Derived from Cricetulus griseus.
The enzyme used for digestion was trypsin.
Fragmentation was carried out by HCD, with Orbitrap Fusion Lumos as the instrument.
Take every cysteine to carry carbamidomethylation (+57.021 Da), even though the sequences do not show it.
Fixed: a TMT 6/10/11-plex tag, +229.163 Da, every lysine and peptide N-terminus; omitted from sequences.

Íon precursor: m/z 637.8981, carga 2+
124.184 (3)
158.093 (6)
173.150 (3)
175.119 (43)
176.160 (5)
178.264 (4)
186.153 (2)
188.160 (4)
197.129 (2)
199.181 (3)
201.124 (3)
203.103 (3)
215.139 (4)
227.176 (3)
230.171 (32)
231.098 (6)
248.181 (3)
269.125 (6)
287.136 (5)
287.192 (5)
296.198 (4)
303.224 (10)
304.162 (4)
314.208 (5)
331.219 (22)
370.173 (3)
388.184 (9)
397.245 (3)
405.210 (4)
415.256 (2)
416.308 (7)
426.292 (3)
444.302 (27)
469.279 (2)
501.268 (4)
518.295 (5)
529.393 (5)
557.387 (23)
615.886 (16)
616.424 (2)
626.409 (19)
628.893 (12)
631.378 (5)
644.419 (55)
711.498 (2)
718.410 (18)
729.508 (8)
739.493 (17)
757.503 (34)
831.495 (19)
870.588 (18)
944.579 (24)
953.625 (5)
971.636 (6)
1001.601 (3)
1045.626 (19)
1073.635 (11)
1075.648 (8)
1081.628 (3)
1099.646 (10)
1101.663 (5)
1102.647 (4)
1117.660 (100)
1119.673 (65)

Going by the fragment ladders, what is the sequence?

A neutral mass of 1273.782 Da follows from the precursor at m/z 637.8981 with charge 2+.

The y-ion series, read from the C-terminus, with a start of 19.018 (water plus a proton):
y1 175.119: +156.101 = R
y2 304.162: +129.043 = E
y3 405.210: +101.048 = T
y4 518.295: +113.085 = L/I
y5 631.378: +113.083 = L/I
y6 718.410: +87.032 = S
y7 831.495: +113.085 = L/I
y8 944.579: +113.084 = L/I
From: last y ion; to: whole peptide (MH+); difference: 330.21 = T with the terminal +229.16

Starting from a proton (1.007), the b series reads from the N-terminus:
b1 331.219: +330.212 = T with the terminal +229.16
b2 444.302: +113.083 = L/I
b3 557.387: +113.085 = L/I
b4 644.419: +87.032 = S
b5 757.503: +113.084 = L/I
b6 870.588: +113.085 = L/I
b7 971.636: +101.048 = T
Step from the last b ion to MH+ less water: 285.14 = a gap that may be E + R, or V + W (this step gives no order)

We match the spectrum to TLISILTER, calculated mass 1273.781 Da. The ladders do not distinguish L from I.

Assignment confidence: firm
Peaks accounted for:
158.093,y1-17
175.119,y1
197.129,LT-18 internal
199.181,LI-28 internal
201.124,IS internal
203.103,TE-28 internal
215.139,LT internal
227.176,LI internal
230.171,tag ion
231.098,TE internal
287.136,y2-17
296.198,LIS-18 internal
303.224,a1
304.162,y2
314.208,LIS internal
331.219,b1
388.184,y3-17
405.210,y3
415.256,SILT internal
416.308,a2
426.292,b2-18
444.302,b2
501.268,y4-17
518.295,y4
529.393,a3
557.387,b3
616.424,a4
626.409,b4-18
628.893,prec-18(2+)
631.378,y5
644.419,b4
718.410,y6
729.508,a5
739.493,b5-18
757.503,b5
831.495,y7
870.588,b6
944.579,y8
953.625,b7-18
971.636,b7